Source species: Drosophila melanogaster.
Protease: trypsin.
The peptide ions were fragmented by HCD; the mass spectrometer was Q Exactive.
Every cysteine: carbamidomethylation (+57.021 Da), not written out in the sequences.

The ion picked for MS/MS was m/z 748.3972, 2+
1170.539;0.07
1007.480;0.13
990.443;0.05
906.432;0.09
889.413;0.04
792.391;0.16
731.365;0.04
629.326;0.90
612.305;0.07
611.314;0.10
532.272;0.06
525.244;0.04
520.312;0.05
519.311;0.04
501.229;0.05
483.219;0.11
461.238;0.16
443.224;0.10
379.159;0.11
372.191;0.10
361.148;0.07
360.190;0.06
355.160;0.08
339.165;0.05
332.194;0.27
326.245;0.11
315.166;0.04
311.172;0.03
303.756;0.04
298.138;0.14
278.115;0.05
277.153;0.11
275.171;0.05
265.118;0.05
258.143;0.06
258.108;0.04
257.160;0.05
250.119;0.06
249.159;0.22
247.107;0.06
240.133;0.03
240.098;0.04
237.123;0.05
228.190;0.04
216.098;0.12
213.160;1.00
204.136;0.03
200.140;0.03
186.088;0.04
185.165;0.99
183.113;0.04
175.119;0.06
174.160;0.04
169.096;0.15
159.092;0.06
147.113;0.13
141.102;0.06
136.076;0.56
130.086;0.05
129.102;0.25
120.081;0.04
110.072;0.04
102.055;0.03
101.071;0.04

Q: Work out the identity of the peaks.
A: 213.160 -> b2; 185.165 -> a2; 629.326 -> y6; 136.076 -> imm. Y; 332.194 -> y3; 129.102 -> y1-H2O; 249.159 -> internal LY-CO; 792.391 -> y7; 461.238 -> y4; 169.096 -> internal PA; 298.138 -> internal PAE; 1007.480 -> y9; 147.113 -> y1; 216.098 -> internal TN; 483.219 -> internal PAEGQ; 277.153 -> internal LY; 326.245 -> b3; 379.159 -> internal YTN; 611.314 -> y6-H2O; 443.224 -> y4-H2O; 906.432 -> y8; 355.160 -> internal PAEG; 612.305 -> y6-NH3; 361.148 -> internal YTN-H2O; 1170.539 -> y10; 532.272 -> y5; 247.107 -> internal YT-H2O; 250.119 -> internal NY-CO; 141.102 -> internal PA-CO; 258.143 -> y2-NH3; 265.118 -> internal YT; 237.123 -> internal YT-CO; 257.160 -> y2-H2O; 130.086 -> y1-NH3; 275.171 -> y2; 278.115 -> internal NY; 990.443 -> y9-NH3; 186.088 -> internal GQ; 258.108 -> internal AEG; 101.071 -> imm. Q; 240.098 -> internal AEG-H2O; 315.166 -> y6(2+); 889.413 -> y8-NH3; 102.055 -> imm. E

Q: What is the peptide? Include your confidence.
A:
1. IVLYTNYPAEGQK (prob. 99%)

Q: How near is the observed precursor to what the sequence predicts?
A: The m/z should be 748.3932 in theory, so the error is +5.3 ppm.

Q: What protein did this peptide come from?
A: Glycogen debranching enzyme (CG9485-RB, C7LAB1), residues 145 to 157 (shared; other genes: 3).

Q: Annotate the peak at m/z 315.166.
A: Identity of m/z 315.166: y6(2+) - the last 6 residues (PAEGQK), charge 2+.

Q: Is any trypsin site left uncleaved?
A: Missed sites: 0.